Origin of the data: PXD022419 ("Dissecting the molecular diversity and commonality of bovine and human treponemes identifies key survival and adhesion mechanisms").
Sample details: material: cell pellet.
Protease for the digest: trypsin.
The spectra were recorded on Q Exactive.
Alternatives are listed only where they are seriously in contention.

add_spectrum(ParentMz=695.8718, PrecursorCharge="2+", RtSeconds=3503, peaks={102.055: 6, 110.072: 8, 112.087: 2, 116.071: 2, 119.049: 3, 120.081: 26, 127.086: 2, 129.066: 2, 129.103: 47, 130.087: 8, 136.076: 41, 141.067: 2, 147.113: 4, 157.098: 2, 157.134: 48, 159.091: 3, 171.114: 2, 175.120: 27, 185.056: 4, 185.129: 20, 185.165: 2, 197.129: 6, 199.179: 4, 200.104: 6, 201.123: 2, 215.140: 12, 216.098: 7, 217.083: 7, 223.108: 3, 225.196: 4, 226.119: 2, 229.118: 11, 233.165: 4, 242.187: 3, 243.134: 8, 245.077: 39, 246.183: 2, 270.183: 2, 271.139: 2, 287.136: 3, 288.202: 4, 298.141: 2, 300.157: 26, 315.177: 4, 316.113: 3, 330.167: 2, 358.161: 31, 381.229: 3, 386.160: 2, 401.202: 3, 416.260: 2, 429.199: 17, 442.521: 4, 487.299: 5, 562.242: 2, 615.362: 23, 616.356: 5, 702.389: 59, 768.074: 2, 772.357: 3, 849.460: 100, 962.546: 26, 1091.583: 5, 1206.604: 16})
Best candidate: AIDELFSGAAQIR
Estimated confidence: very high
Modified residues: none
Formula: C61H99N17O20
Calculated mass: 1389.7252 Da
Mass error: +2.7 ppm
Share of listed intensity explained: 74%
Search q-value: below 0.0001
Marked peaks: immonium E (102.055) | immonium R-NH3 (112.087) | immonium F (120.081) | internal GA (129.066) | a2+ (157.134) | y1+ (175.120) | b2+ (185.129) | internal AQ (200.104) | internal ID-CO (201.123) | internal EL-CO (215.140) | internal SGA (216.098) | internal DE-CO (217.083) | internal ID (229.118) | internal EL (243.134) | internal DE (245.077) | internal AAQ (271.139) | internal SGAA (287.136) | y2+ (288.202) | b3+ (300.157) | internal IDE (358.161) | a4+ (401.202) | y3+ (416.260) | b4+ (429.199) | y4+ (487.299) | y6+ (615.362) | y7+ (702.389) | y8+ (849.460) | y9+ (962.546) | y10+ (1091.583) | y11+ (1206.604)